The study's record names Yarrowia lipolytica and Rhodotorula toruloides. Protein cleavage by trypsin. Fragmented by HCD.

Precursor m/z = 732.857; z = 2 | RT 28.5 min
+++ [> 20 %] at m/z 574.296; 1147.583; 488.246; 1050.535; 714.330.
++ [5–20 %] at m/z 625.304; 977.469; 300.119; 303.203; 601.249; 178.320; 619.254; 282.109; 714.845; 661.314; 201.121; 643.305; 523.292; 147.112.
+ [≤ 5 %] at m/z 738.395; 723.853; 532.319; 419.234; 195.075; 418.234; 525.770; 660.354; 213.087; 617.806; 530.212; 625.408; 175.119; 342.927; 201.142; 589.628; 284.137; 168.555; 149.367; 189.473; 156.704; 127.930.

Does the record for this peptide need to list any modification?
Yes. Modification entry: acetylation on the N-terminus.

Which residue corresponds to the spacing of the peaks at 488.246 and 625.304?
Spacing 137.058 -> histidine (H), residue mass 137.059.

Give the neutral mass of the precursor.
M = (m/z − 1.00728) × 2 = 1463.699 Da.

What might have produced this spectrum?
[Acetyl]-TSSPPSQIHPSER
Estimated probability: 99%

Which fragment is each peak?
y1	175.119
y4	488.246
y5	625.304
y6	738.395
y9	1050.535
y9 2+	525.770
y10	1147.583
y10 2+	574.296
y11 2+	617.806
b9	977.469
b2-H2O	213.087
b3-H2O	300.119
precursor-H2O 2+	723.853

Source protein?
BY PROTMAP: gi|342319103|gb|EGU11054.1| Proteophosphoglycan ppg4 [Rhodotorula glutinis ATCC 204091] (FGENESH: predicted gene_3.122, A0A0K3CBA8, Rhodotorula toruloides), residues 2 to 14 (shared; other genes: 1).

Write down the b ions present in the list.
b9.